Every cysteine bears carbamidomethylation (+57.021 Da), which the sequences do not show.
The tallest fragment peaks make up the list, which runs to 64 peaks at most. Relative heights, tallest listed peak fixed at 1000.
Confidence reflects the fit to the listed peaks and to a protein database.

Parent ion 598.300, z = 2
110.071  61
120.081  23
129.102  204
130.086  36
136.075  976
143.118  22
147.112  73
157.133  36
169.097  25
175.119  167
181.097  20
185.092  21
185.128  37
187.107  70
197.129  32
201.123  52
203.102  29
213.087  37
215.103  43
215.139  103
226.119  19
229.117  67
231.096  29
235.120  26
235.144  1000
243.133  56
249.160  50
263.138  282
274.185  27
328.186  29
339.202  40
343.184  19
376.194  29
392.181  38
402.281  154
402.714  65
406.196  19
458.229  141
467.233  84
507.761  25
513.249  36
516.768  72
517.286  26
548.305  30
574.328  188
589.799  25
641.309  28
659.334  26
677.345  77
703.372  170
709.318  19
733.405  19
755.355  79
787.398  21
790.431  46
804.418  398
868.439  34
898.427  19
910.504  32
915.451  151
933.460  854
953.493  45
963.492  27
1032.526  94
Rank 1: YVETEGDKVR - 0.99
Elemental formula: C51H82N14O19; Theoretical neutral mass: 1194.5881 Da; Explained intensity: 76%; Cleavages seen: 8 of 9
Assignments:
  235.14 a2
  136.08 imm(Y)
  933.46 y8
  804.42 y7
  263.14 b2
  574.33 y5
  703.37 y6
  175.12 y1
  402.28 y3
  915.45 y8-H2O
  458.23 y8-H2O(2+)
  1032.53 y9
  467.23 y8(2+)
  516.77 y9(2+)
  229.12 int. VE
  402.71 y7(2+)
  201.12 int. VE-CO
  392.18 b3
  213.09 int. ET-H2O
  231.10 int. ET
  203.10 int. ET-CO
  274.19 y2
  507.76 y9-H2O(2+)
  787.40 y7-NH3
  343.18 y6-H2O(2+)

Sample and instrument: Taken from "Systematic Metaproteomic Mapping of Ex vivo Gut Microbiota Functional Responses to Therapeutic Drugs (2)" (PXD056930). Digested with trypsin. Spectra were recorded on Orbitrap Exploris 480 using HCD fragmentation.